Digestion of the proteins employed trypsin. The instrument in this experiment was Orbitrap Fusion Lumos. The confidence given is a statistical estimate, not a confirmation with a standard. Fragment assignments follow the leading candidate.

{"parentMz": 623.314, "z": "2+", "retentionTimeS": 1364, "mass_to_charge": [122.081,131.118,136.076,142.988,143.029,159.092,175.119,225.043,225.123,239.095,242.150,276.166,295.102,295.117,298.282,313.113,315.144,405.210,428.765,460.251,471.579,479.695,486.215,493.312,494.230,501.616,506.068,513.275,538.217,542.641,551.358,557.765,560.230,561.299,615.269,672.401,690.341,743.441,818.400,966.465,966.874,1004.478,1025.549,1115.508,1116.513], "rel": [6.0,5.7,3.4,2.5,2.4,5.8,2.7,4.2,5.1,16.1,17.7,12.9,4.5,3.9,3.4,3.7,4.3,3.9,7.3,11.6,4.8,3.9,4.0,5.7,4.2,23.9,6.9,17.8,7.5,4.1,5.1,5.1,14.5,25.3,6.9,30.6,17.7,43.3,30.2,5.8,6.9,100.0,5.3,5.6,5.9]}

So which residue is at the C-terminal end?
R, that is, arginine.

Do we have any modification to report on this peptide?
No, none to report.

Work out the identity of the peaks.
175.119: y1; 276.166: y2; 405.210: y3; 561.299: y5; 690.341: y6; 818.400: y7; 1004.478: y8; 242.150: b2; 494.230: y8-NH3²⁺; 1115.508: y9-NH3; 557.765: y9-H2O²⁺; 225.123: b2-NH3; 315.144: internal-QW; 159.092: immonium W; 1116.513: y9-NH3 iso1

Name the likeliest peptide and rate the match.
IQWQEGVETR
Estimated confidence: confident, 99%

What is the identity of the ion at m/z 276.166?
The m/z 276.166 peak is y2, meaning the last 2 residues (TR), charge 1+.

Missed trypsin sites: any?
None were missed.